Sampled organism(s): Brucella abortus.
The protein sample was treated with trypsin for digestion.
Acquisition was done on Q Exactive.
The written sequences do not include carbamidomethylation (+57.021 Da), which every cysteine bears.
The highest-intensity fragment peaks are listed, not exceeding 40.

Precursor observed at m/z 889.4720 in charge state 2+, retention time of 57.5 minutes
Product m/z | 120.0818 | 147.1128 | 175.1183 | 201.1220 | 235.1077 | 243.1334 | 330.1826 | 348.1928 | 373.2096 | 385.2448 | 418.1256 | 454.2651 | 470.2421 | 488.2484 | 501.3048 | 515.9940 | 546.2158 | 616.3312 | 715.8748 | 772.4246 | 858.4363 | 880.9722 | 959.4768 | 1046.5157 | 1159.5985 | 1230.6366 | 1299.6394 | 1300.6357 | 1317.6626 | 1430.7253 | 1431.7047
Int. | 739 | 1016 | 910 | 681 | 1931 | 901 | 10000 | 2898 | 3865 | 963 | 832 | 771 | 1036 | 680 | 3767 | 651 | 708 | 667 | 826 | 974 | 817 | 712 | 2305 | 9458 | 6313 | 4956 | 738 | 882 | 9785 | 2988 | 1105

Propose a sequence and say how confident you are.
FSLLSALSTQNDKPEK (prob. 99%)

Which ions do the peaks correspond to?
120.0818	imm F
147.1128	y1
201.1220	int SL
235.1077	b2
330.1826	b3-H2O
348.1928	b3
373.2096	y3
385.2448	int LLSA
501.3048	y4
616.3312	y5
715.8748	y13++
772.4246	y14++
858.4363	y7
880.9722	p-NH3++
959.4768	y8
1046.5157	y9
1159.5985	y10
1230.6366	y11
1299.6394	y12-H2O
1300.6357	y12-NH3
1317.6626	y12